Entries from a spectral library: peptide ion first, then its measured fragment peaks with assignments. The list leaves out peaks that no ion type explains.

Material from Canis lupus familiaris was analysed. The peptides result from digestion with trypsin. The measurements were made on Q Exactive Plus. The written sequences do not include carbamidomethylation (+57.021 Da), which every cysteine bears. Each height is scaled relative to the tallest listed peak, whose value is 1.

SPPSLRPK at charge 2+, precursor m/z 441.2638
157.097 = 1.000 a2
70.066 = 0.877 immonium P
697.436 = 0.849 y6
185.092 = 0.327 b2
397.748 = 0.219 y7^2
349.222 = 0.174 y6^2
600.383 = 0.145 y5
454.277 = 0.086 int PSLR
129.102 = 0.079 y1-H2O
86.097 = 0.053 immonium L/I
84.081 = 0.040 immonium K-NH3
513.349 = 0.035 y4
244.166 = 0.025 y2
357.225 = 0.020 int SLR
195.113 = 0.020 int PP
264.135 = 0.020 b3-H2O
147.113 = 0.016 y1
112.087 = 0.014 immonium R-NH3
388.744 = 0.012 y7-H2O^2
282.146 = 0.012 b3
400.265 = 0.012 y3
Estimated confidence: 0.99